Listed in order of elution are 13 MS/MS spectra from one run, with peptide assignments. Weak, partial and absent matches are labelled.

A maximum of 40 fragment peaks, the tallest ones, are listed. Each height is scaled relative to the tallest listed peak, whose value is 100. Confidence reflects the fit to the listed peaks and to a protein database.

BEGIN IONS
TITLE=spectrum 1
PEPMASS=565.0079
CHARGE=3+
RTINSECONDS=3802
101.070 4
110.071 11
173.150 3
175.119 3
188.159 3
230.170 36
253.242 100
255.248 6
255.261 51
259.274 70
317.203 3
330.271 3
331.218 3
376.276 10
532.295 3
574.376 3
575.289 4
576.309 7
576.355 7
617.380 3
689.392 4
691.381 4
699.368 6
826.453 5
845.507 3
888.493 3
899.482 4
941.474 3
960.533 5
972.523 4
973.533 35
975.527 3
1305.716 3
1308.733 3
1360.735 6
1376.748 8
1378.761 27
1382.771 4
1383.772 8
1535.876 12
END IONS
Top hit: [TMT6plex]-STNIK[TMT6plex]DAEK[TMT6plex], fair
Observed mass: 1692.002 Da
Assigned peaks:
ion	m/z
cleaved tag	230.170
b1	317.203
y1	376.276
b3	532.295
y3	576.355
y4	691.381

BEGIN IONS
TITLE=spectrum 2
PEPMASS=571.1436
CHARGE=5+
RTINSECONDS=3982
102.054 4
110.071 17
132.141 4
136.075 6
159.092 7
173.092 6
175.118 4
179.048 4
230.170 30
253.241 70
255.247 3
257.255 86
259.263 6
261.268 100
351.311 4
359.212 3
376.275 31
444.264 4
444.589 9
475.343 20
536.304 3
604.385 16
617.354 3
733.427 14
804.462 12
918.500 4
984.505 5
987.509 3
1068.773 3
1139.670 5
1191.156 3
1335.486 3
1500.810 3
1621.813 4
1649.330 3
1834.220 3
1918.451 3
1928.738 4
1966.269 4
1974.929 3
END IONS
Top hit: [TMT6plex]-EK[TMT6plex]K[TMT6plex]PYQDK[TMT6plex]NAEEVK[TMT6plex], firm
Modifications: a TMT 6/10/11-plex tag on the N-terminus, a TMT 6/10/11-plex tag on K2, a TMT 6/10/11-plex tag on K3, a TMT 6/10/11-plex tag on K8 and a TMT 6/10/11-plex tag on K14
Bond coverage: 7 of 13
Taxon: Mytilus galloprovincialis
Observed mass: 2850.682 Da
Assigned peaks:
ion	m/z
immonium E	102.054
immonium Y	136.075
cleaved tag	230.170
b1	359.212
y1	376.275
y2	475.343
y3	604.385
y4	733.427
y5	804.462
y6	918.500

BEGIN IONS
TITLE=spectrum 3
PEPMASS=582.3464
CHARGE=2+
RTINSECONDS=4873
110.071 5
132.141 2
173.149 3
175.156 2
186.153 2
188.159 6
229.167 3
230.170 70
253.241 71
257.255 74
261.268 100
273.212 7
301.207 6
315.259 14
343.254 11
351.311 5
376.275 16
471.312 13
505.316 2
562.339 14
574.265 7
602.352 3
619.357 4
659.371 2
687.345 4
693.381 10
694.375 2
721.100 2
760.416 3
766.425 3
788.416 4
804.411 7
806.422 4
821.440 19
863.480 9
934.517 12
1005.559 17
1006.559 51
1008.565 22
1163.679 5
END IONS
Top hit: [TMT6plex]-APFGGEK[TMT6plex], good
Modifications: a TMT 6/10/11-plex tag on the N-terminus and a TMT 6/10/11-plex tag on K7
Bond coverage: 6 of 6
Observed mass: 1162.678 Da
Assigned peaks:
ion	m/z
cleaved tag	230.170
a1	273.212
b1	301.207
y1	376.275
y2	505.316
y3	562.339
b4	602.352
y4	619.357
b5	659.371
a6	760.416
y5	766.425
b6	788.416
y6	863.480
prec	1163.679

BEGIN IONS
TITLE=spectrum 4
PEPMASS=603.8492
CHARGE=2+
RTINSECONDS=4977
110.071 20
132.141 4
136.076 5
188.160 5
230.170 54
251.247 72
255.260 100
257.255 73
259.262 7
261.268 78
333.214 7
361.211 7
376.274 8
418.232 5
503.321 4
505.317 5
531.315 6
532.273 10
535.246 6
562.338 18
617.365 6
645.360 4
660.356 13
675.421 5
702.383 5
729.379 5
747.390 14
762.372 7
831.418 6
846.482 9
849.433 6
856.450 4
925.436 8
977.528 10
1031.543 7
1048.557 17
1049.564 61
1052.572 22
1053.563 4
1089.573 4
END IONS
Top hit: [TMT6plex]-MGNLGEK[TMT6plex], good
Modifications: a TMT 6/10/11-plex tag on the N-terminus and a TMT 6/10/11-plex tag on K7
Bond coverage: 6 of 6
Taxon: Mytilus galloprovincialis
Observed mass: 1205.684 Da
Assigned peaks:
ion	m/z
cleaved tag	230.170
a1	333.214
b1	361.211
y1	376.274
b2	418.232
y2	505.317
b3	532.273
y3	562.338
a4	617.365
b4	645.360
y4	675.421
b5	702.383
b6	831.418
y6	846.482

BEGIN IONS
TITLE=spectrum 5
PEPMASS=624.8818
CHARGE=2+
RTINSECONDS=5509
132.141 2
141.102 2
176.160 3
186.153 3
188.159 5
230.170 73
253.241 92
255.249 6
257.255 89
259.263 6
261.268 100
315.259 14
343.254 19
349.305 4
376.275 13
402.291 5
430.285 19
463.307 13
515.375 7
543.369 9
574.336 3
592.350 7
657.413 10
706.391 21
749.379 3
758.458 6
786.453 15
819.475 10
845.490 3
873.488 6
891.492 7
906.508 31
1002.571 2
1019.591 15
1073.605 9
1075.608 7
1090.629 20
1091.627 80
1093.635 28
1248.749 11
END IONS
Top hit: [TMT6plex]-LSLNESK[TMT6plex], good
Modifications: a TMT 6/10/11-plex tag on the N-terminus and a TMT 6/10/11-plex tag on K7
Bond coverage: 6 of 6
Observed mass: 1247.749 Da
Assigned peaks:
ion	m/z
cleaved tag	230.170
a1	315.259
b1	343.254
y1	376.275
a2	402.291
b2	430.285
y2	463.307
a3	515.375
b3	543.369
y3-H2O	574.336
y3	592.350
b4	657.413
y4	706.391
a5	758.458
b5	786.453
y5	819.475
a6	845.490
b6	873.488
y6	906.508
prec	1248.749

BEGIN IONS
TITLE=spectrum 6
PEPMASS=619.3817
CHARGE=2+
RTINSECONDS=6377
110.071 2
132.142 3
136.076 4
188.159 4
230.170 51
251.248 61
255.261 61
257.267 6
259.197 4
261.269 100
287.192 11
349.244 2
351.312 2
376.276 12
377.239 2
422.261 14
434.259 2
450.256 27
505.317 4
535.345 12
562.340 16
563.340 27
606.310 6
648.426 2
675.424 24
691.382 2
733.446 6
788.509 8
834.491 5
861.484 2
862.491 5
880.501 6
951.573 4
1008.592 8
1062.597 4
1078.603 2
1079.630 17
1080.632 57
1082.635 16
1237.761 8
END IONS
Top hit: [TMT6plex]-GYILGEK[TMT6plex], good
Modifications: a TMT 6/10/11-plex tag on the N-terminus and a TMT 6/10/11-plex tag on K7
Bond coverage: 6 of 6
Observed mass: 1236.749 Da
Assigned peaks:
ion	m/z
immonium Y	136.076
cleaved tag	230.170
a1	259.197
b1	287.192
y1	376.276
a2	422.261
b2	450.256
y2	505.317
a3	535.345
y3	562.340
b3	563.340
y4	675.424
b5	733.446
y5	788.509
a6	834.491
b6	862.491
y6	951.573
prec	1237.761

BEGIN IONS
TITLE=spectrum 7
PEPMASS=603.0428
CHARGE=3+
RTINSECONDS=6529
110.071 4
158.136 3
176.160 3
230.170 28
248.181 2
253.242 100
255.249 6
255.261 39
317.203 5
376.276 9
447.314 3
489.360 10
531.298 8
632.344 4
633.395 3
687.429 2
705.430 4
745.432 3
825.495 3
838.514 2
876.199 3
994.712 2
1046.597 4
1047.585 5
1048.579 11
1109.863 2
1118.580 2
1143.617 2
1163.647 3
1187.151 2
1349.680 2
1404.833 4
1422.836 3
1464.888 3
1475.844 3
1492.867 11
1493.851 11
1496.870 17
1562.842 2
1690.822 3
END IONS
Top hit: [TMT6plex]-SVDTLK[TMT6plex]TDLK[TMT6plex], good
Modifications: a TMT 6/10/11-plex tag on the N-terminus, a TMT 6/10/11-plex tag on K6 and a TMT 6/10/11-plex tag on K10
Bond coverage: 7 of 9
Observed mass: 1806.107 Da
Assigned peaks:
ion	m/z
cleaved tag	230.170
b1	317.203
y1	376.276
y2	489.360
b3	531.298
b4	632.344
y4-H2O	687.429
y4	705.430
b5	745.432

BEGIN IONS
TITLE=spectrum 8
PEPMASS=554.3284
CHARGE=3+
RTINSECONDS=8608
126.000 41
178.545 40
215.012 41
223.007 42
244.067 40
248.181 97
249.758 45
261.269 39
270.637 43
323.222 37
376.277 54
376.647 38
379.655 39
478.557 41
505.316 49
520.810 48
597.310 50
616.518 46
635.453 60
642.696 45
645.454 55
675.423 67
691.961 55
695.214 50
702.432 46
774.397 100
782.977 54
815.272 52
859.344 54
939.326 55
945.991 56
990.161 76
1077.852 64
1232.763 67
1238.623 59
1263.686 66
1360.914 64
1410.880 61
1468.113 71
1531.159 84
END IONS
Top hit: unidentified
Observed mass: 1659.963 Da

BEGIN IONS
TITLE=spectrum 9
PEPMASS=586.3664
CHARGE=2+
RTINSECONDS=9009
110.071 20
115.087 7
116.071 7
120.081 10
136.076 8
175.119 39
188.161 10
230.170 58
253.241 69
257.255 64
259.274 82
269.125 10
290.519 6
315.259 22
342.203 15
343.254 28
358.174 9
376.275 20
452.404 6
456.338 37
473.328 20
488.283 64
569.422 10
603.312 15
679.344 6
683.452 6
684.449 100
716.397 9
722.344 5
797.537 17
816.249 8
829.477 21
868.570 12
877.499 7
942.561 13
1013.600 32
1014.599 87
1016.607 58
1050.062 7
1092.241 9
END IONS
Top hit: [TMT6plex]-LLIDIAER, firm
Modifications: a TMT 6/10/11-plex tag on the N-terminus
Bond coverage: 7 of 7
Observed mass: 1170.718 Da
Assigned peaks:
ion	m/z
y1	175.119
cleaved tag	230.170
a1	315.259
int(LID)	342.203
b1	343.254
y3-NH3	358.174
b2	456.338
y4	488.283
b3	569.422
y5	603.312
b4	684.449
y6	716.397
b5	797.537
y7	829.477
b6	868.570

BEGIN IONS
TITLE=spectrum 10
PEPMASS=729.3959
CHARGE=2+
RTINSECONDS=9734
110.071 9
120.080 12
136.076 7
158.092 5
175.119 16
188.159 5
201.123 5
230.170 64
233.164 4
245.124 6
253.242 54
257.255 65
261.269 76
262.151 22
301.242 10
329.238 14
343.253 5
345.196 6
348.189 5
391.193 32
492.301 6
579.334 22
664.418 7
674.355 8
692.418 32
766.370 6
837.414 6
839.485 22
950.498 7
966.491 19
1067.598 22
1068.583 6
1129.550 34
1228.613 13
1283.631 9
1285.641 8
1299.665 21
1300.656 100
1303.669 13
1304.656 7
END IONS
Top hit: no reliable match
Observed mass: 1456.777 Da

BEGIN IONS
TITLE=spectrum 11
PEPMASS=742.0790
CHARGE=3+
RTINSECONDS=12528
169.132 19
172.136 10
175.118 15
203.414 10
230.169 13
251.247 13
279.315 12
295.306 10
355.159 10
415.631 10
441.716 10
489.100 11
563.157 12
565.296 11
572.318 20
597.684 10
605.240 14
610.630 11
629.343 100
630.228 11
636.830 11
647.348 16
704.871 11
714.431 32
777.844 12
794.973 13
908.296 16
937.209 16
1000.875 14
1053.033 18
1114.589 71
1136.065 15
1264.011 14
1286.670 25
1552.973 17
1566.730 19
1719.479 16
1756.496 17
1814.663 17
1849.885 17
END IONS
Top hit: [TMT6plex]-EVNGIPVATPEQLMDIIR, good
Modifications: a TMT 6/10/11-plex tag on the N-terminus
Bond coverage: 6 of 17
Taxon: Mytilus galloprovincialis
Observed mass: 2223.215 Da
Assigned peaks:
ion	m/z
y1	175.118
cleaved tag	230.169
int(PEQ)	355.159
b3	572.318
b4	629.343
y5	647.348
y9	1114.589
y11	1286.670

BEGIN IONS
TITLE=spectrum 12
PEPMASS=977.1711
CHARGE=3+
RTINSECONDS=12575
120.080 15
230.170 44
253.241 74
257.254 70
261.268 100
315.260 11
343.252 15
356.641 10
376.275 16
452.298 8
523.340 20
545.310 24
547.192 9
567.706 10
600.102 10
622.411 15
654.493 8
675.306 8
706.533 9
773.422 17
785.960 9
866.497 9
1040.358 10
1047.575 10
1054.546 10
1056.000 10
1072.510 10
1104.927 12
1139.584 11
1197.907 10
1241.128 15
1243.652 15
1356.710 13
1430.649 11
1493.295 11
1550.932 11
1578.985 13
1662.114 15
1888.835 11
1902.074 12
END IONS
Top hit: [TMT6plex]-LSDVEWDRDDLLGSGSFADVFK[TMT6plex], good
Modifications: a TMT 6/10/11-plex tag on the N-terminus and a TMT 6/10/11-plex tag on K22
Bond coverage: 7 of 21
Taxon: Mytilus galloprovincialis
Observed mass: 2928.491 Da
Assigned peaks:
ion	m/z
immonium F	120.080
cleaved tag	230.170
a1	315.260
b1	343.252
y1	376.275
y2	523.340
b3	545.310
y3	622.411
b5	773.422
y10	1243.652

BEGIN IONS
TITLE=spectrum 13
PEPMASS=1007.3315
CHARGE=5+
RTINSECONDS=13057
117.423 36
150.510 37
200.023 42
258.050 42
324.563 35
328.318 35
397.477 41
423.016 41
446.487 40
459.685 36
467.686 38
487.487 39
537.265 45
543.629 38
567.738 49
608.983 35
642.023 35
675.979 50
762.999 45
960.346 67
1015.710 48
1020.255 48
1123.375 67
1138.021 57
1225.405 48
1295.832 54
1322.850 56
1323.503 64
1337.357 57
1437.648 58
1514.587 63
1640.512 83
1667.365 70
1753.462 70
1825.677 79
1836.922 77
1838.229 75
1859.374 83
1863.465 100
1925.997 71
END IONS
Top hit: none found
Observed mass: 5031.621 Da

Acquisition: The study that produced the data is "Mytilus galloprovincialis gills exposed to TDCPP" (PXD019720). Origin (species): Mytilus galloprovincialis. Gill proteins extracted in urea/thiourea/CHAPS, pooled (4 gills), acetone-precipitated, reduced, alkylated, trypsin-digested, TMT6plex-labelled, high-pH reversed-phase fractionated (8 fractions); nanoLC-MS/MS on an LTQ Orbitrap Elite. Conditions of this sample: run type: fraction series; material: gills; mixed conditions: control, solvent control (acetone) and TDCPP 10 µg/L at 7 and 28 days; extract: high pH reversed-phase peptide fraction; fraction: fraction 5. Digestion of the proteins employed trypsin. MS/MS acquired on LTQ Orbitrap Elite.